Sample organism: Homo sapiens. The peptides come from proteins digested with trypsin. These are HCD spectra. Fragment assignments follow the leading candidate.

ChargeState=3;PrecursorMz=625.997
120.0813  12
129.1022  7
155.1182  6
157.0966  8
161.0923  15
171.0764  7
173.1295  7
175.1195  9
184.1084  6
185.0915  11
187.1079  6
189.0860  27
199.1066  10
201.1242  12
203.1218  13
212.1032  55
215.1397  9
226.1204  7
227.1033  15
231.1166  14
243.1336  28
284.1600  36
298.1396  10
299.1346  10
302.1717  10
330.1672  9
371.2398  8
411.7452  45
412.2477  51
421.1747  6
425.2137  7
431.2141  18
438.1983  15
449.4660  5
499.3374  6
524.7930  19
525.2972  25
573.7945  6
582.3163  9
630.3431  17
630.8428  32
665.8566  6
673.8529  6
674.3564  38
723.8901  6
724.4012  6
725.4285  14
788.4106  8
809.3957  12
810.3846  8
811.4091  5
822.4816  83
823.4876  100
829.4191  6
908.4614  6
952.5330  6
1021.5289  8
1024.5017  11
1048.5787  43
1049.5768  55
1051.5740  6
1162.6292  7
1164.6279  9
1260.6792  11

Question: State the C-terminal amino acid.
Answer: It is arginine (R).

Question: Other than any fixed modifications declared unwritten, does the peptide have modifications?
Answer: The answer is no.

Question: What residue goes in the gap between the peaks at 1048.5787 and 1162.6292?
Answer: For a gap of 114.0505, the match is asparagine (N), with residue mass 114.0429.

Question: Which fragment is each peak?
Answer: 175.1195: y1, 371.2398: y3, 499.3374: y4, 725.4285: y6, 822.4816: y7, 411.7452: y7^2+, 1048.5787: y9, 524.7930: y9^2+, 1162.6292: y10, 630.3431: y11^2+, 673.8529: y12^2+, 189.0860: b2, 302.1717: b3, 431.2141: b4, 171.0764: b2-18, 284.1600: b3-18, 161.0923: a2, 299.1346: int. SPN, 330.1672: int. SLE, 438.1983: int. PNPE, 525.2972: y9^2+ 13C, 1049.5768: y9 13C

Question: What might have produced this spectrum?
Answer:
1. TSLEVSPNPEPPEKPVR: confident